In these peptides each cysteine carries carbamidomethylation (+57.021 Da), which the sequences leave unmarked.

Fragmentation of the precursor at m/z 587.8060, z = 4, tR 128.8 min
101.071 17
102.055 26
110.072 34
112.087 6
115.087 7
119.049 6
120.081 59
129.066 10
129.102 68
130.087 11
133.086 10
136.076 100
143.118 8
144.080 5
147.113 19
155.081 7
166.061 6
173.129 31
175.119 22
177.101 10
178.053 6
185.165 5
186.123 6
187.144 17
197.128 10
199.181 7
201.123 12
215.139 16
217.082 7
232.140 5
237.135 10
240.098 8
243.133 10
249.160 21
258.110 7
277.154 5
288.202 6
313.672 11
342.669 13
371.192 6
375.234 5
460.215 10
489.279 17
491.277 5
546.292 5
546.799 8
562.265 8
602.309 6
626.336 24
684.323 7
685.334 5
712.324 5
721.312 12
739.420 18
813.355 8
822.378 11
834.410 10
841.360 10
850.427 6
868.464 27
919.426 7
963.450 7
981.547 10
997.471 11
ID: YLNRFSSELEQIELHNSIR
Certainty: 99%
Error: +1.2 ppm; Bond coverage: 10 of 18; Protein: Translation machinery-associated protein 16 (TMA16, Q96EY4); Position in protein: 81-99; Protein's organism: Homo sapiens; Neutral mass: 2347.195 Da
Peaks accounted for:
mz,ion
136.076,Y immonium
120.081,F immonium
110.072,H immonium
173.129,SI-CO internal
868.464,y7
102.055,E immonium
626.336,y5
175.119,y1
249.160,a2
739.420,y6
101.071,Q immonium
489.279,y4
215.139,EL-CO internal
201.123,SI internal
997.471,b8
313.672,y5++
243.133,EL internal
981.547,y8
240.098,EQ-H2O internal
217.082,SE internal
258.110,EQ internal
112.087,R-NH3 immonium
371.192,LEQ internal
850.427,b7-H2O
288.202,y2
277.154,b2
375.234,y3
491.277,y8++

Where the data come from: Sample origin: Homo sapiens. Recorded for this sample: material: peripheral blood mononuclear cells; treatment: inflammatory stimulation; extract: nuclear proteins; method: Q Exactive LC-MS/MS. Proteolysis: trypsin. Ion dissociation was performed by HCD.